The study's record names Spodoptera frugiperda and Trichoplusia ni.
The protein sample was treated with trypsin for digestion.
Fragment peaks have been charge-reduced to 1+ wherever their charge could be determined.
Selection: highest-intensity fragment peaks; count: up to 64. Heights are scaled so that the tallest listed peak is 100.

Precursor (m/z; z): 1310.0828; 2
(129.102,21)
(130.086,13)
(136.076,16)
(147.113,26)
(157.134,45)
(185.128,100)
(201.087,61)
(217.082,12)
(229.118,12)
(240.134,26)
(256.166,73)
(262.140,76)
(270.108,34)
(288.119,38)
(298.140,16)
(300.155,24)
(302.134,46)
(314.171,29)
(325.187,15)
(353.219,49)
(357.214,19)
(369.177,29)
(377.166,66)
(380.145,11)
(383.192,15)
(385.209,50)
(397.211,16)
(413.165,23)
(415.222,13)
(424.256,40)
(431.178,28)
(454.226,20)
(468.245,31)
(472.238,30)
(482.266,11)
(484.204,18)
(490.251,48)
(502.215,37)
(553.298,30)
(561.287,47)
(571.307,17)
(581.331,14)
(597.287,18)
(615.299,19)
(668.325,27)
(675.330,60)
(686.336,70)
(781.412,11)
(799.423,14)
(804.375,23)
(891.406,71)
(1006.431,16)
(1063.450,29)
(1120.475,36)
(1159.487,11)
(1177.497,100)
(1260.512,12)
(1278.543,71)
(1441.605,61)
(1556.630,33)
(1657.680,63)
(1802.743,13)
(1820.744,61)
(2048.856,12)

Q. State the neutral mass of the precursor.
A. 2618.151 Da, the result of (m/z minus 1.00728) times 2.

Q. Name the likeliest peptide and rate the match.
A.
  ALAESVDIYTDYTGGGDSENALDDK	secure, 99%

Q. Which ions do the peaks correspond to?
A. 129.102 y1-H2O | 130.086 y1-NH3 | 136.076 imm(Y) | 147.113 y1 | 157.134 a2 | 185.128 b2 | 201.087 AE internal | 217.082 ES internal | 229.118 DI internal | 256.166 b3 | 262.140 y2 | 270.108 AES-H2O internal | 288.119 AES internal | 300.155 ALD internal | 302.134 SVD internal | 314.171 LAE internal | 357.214 a4 | 377.166 y3 | 380.145 YTD internal | 385.209 b4 | 431.178 ESVD internal | 454.226 b5-H2O | 472.238 b5 | 490.251 y4 | 553.298 b6-H2O | 561.287 y5 | 571.307 b6 | 668.325 b7-H2O | 675.330 y6 | 686.336 b7 | 781.412 b8-H2O | 799.423 b8 | 804.375 y7 | 891.406 y8 | 1006.431 y9 | 1063.450 y10 | 1120.475 y11 | 1159.487 y12-H2O | 1177.497 y12 | 1278.543 y13 | 1441.605 y14 | 1556.630 y15 | 1657.680 y16 | 1802.743 y17-H2O | 1820.744 y17 | 2048.856 y19